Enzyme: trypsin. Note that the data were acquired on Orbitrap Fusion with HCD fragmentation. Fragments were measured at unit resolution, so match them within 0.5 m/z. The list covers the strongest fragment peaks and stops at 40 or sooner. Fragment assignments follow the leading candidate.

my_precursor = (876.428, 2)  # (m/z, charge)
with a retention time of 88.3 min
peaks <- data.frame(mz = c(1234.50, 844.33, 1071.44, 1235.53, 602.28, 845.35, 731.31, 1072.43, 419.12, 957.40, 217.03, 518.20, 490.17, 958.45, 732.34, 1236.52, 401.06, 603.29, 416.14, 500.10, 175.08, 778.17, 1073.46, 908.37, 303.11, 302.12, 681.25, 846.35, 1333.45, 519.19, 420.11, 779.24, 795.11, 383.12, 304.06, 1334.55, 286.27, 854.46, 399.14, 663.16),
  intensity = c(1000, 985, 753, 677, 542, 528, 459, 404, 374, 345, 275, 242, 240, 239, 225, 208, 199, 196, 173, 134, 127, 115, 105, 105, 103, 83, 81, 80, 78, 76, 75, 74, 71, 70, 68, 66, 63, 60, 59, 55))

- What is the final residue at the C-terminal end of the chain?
  R (arginine).

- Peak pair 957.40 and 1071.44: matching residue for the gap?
  The two peaks differ by 114.04; this matches asparagine (N), residue mass 114.04.

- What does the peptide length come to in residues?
  It has 15 residues.

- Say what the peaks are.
  y1	175.08
b2	217.03
y2	303.11
b3	304.06
y3-17	399.14
b4-18	401.06
y3	416.14
b4	419.12
b4 M+1	420.11
a5	490.17
b5-18	500.10
b5	518.20
b5 M+1	519.19
y5	602.28
y5 M+1	603.29
b6-18	663.16
b6	681.25
y6	731.31
y6 M+1	732.34
b7-17	778.17
b7-17 M+1	779.24
b7	795.11
y7	844.33
y7 M+1	845.35
b8	908.37
y8	957.40
y8 M+1	958.45
y9	1071.44
y9 M+1	1072.43
y10	1234.50
y10 M+1	1235.53

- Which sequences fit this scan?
  TDSDVYNILEGELQR
Probability: 99%

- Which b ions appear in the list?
  b2, b3, b4, b5, b6, b7 and b8.